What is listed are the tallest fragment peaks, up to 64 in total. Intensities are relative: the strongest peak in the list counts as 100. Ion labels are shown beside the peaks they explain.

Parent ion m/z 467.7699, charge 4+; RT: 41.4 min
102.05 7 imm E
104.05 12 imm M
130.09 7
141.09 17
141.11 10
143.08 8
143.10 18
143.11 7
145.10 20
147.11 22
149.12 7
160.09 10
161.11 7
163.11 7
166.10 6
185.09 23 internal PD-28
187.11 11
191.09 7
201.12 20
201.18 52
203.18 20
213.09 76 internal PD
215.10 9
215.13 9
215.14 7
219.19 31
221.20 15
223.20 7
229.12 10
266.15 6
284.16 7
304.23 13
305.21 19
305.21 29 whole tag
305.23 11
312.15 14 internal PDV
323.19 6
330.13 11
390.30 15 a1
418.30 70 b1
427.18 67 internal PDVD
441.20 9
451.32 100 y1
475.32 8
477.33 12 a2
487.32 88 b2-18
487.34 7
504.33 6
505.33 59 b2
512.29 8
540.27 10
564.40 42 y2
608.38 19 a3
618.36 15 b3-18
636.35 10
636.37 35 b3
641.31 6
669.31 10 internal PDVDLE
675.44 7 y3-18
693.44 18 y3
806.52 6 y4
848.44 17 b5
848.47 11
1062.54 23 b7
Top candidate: (itraq8)-ISMPDVDLELK(itraq8)
Posterior probability: 0.99
Modified residues: an iTRAQ 8-plex tag on the N-terminus and an iTRAQ 8-plex tag on K11
Chemical formula: C69[13C]14H142N18[15N]2O25S
Theoretical neutral mass: 1867.0586 Da
Precursor error: -4.3 ppm
Bond coverage: 8 of 10
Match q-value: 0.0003
Protein match: AHNAK nucleoprotein (Ahnak, E9Q616)
Location: 4627-4637
Taxon: Mus musculus

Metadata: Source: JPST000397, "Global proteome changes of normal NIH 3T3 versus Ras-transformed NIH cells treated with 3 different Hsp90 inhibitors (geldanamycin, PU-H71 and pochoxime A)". The sample was prepared from Mus musculus. Recorded for this sample: material: cultured fibroblast cells; time: 24 h treatment; medium: DMEM with 10% fetal bovine serum; mixed in run: normal NIH-3T3 and Ras-transformed NIH-3T3 cells treated with vehicle (DMSO), geldanamycin, PU-H71 or pochoxime A. Protease for the digest: trypsin. The instrument was TripleTOF 5600.